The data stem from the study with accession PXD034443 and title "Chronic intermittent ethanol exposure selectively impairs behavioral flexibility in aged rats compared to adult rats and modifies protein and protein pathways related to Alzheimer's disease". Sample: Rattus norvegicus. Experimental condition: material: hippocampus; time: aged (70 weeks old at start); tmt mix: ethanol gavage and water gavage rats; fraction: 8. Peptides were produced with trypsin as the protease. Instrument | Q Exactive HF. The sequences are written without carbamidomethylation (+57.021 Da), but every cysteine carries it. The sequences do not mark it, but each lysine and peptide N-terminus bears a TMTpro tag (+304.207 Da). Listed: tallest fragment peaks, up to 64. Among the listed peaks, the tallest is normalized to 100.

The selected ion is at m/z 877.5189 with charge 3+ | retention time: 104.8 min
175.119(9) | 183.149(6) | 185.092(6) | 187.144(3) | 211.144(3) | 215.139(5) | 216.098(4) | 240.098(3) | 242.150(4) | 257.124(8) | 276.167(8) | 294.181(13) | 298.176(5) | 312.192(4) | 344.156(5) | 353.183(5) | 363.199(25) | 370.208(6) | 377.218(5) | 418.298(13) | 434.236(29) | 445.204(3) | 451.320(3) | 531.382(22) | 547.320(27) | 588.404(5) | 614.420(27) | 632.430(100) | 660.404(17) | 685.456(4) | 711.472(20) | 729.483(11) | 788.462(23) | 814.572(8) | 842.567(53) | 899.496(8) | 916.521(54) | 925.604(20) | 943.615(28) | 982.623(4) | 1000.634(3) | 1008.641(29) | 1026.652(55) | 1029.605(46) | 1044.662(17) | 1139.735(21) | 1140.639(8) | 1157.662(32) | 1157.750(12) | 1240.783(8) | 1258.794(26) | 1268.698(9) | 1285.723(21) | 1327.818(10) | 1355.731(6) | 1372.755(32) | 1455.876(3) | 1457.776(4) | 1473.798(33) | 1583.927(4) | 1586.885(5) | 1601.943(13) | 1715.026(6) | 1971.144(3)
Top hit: LLTPITTLTSQQIQQILASTR
Probability: 99%
Modifications: only the fixed ones
Elemental formula: C110[13C]7H205N29[15N]2O36
Matched intensity: 92%
Bond coverage: 20 of 20
Order taken from the database: none
Peak assignments: y1 at 175.119, internal PI-CO at 183.149, internal LT-CO at 187.144, internal PI at 211.144, internal LT at 215.139, internal SQ at 216.098, internal QI at 242.150, internal QQ at 257.124, y2 at 276.167, internal LTP-H2O at 294.181, internal LTP at 312.192, internal SQQ at 344.156, y3 at 363.199, internal QQI at 370.208, b1 at 418.298, y4 at 434.236, internal TSQQ at 445.204, b2 at 531.382, y5 at 547.320, b3-H2O at 614.420, b3 at 632.430, y6 at 660.404, b4-H2O at 711.472, b4 at 729.483, y7 at 788.462, a5 at 814.572, b5 at 842.567, y8-NH3 at 899.496, y8 at 916.521, b6-H2O at 925.604, b6 at 943.615, b7-H2O at 1026.652, y9 at 1029.605, b7 at 1044.662, b8-H2O at 1139.735, y10-NH3 at 1140.639, y10 at 1157.662, b8 at 1157.750, b9-H2O at 1240.783, b9 at 1258.794, y11-NH3 at 1268.698, y11 at 1285.723, b10-H2O at 1327.818, y12-NH3 at 1355.731, y12 at 1372.755, b11-H2O at 1455.876, y13 at 1473.798, b12-H2O at 1583.927, y14 at 1586.885, b12 at 1601.943, b13 at 1715.026, b15 at 1971.144